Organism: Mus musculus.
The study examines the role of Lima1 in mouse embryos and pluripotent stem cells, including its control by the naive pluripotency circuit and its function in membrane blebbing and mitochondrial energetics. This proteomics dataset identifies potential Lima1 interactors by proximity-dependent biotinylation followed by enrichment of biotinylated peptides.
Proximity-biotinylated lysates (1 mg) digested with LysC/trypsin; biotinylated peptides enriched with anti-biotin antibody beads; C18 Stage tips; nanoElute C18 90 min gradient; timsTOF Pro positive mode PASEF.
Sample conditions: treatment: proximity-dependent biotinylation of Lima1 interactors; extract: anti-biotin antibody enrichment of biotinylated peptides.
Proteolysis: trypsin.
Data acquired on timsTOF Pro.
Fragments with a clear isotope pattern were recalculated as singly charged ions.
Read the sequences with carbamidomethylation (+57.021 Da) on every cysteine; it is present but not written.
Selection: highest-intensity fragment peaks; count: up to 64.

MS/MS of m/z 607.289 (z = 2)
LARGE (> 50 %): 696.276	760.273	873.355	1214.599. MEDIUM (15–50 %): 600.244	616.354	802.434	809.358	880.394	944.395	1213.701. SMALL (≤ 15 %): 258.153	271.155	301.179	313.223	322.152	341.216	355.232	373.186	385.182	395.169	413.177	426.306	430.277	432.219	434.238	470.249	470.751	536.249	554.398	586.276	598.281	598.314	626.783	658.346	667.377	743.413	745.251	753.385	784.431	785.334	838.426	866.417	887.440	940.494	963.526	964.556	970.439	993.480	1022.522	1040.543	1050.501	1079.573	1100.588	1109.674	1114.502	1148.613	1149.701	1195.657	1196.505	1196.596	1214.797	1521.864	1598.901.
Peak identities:
258.153 → y2-CH4SO
313.223 → a4
322.152 → y2
341.216 → b4
355.232 → GLAI internal
598.281 → p-H2O++
600.244 → y4
696.276 → y5-CH4SO
760.273 → y5
809.358 → y6-CH4SO
873.355 → y6
880.394 → y7-CH4SO
944.395 → y7
993.480 → y8-CH4SO
1050.501 → y9-CH4SO
1114.502 → y9
Match: VGLAICYDM(ox)R, very strong
Mods: oxidation on M9
Intensity explained: 53%
Source protein: Deaminated glutathione amidase (Nit1, Q8VDK1)
Measured neutral mass: 1212.563 Da
Order taken from the database: G2-L3, Y7-D8, M9-R10